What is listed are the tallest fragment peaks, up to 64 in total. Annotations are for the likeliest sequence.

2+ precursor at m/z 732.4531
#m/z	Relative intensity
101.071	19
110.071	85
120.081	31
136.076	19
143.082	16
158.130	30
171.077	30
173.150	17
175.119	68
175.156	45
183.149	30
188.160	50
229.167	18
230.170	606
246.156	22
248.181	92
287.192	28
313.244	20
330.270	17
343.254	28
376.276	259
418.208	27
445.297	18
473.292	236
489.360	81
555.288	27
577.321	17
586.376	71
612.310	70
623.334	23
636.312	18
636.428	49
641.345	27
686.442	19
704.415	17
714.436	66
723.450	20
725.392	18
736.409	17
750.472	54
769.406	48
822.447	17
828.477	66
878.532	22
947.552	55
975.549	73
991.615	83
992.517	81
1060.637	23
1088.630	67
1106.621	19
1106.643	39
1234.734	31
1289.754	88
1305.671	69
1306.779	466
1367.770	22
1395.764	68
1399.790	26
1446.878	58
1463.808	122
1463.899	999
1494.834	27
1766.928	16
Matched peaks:
376.276,y(1) +K(tmt)
489.360,y(2) +L
636.428,y(3) +F
750.472,y(4) +N
878.532,y(5) +Q
991.615,y(6) +L
1106.643,y(7) +D
473.292,b(2) +K(tmt)D
586.376,b(3) +L
714.436,b(4) +Q
828.477,b(5) +N
975.549,b(6) +F
1088.630,b(7) +L
330.270,a(1)
445.297,a(2)
686.442,a(4)
947.552,a(6)
1060.637,a(7)
723.450,p-H2O²⁺
1463.899,p
101.071,imm(Q)
120.081,imm(F)
230.170,whole tag
Candidate: K(tmt)DLQNFLK(tmt)
Certainty: high
PTMs: a TMT 6/10/11-plex tag on K1 and a TMT 6/10/11-plex tag on K8 | Precursor mass error: +0.2 ppm | Explained intensity: 60% | Backbone bonds with an ion: 7 of 7 | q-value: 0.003 | Residues whose order the peaks leave open: none

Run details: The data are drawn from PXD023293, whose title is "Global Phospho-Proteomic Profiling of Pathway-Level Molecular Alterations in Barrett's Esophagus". Sample species: Homo sapiens. The sample: material: esophageal biopsy; multiplexed: Barrett's esophagus, paired adjacent normal and non-Barrett's control biopsies. Enzymatic digestion was performed using trypsin. The spectra were recorded on Q Exactive HF-X. Processing: isotope clusters collapsed and converted to charge 1; other peaks left as measured.